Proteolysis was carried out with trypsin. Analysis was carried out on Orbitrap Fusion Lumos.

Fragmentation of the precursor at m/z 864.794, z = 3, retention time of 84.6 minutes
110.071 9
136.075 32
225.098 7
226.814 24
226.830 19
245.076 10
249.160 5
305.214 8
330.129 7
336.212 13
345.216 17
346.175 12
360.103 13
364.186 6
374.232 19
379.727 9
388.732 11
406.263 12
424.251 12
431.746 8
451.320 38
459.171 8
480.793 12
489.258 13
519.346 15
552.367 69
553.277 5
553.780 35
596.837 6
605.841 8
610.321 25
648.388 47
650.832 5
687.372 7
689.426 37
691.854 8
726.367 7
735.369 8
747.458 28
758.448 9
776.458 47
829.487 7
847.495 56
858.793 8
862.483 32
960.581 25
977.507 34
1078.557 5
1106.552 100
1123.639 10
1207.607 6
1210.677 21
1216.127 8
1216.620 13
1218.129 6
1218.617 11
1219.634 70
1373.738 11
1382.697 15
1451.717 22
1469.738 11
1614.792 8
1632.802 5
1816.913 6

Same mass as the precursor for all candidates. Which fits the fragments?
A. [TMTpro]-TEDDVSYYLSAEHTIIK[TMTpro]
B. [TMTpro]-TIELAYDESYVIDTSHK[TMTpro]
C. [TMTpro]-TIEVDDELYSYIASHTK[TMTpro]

Option C: [TMTpro]-TIEVDDELYSYIASHTK[TMTpro].

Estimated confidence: very strong
Explained peaks:
110.071: immonium H
136.075: immonium Y
225.098: int. SH
245.076: int. DE
305.214: cleaved tag
330.129: int. VDD
336.212: y3-H2O^2+
345.216: y3^2+
346.175: int. LYS-H2O
360.103: int. DDE
364.186: int. LYS
379.727: y4-H2O^2+
388.732: y4^2+
406.263: b1
424.251: y5^2+
451.320: y1
459.171: int. EVDD
480.793: y6^2+
519.346: b2
552.367: y2
596.837: y8-H2O^2+
605.841: y8^2+
648.388: b3
687.372: y9^2+
689.426: y3
747.458: b4
758.448: y4-H2O
776.458: y4
829.487: y5-H2O
847.495: y5
858.793: precursor-H2O^3+
862.483: b5
960.581: y6
977.507: b6
1078.557: a7
1106.552: b7
1123.639: y7
1210.677: y8
1219.634: b8
1373.738: y9
1382.697: b9
1451.717: b10-H2O
1469.738: b10
1614.792: b11-H2O
1632.802: b11
1816.913: b13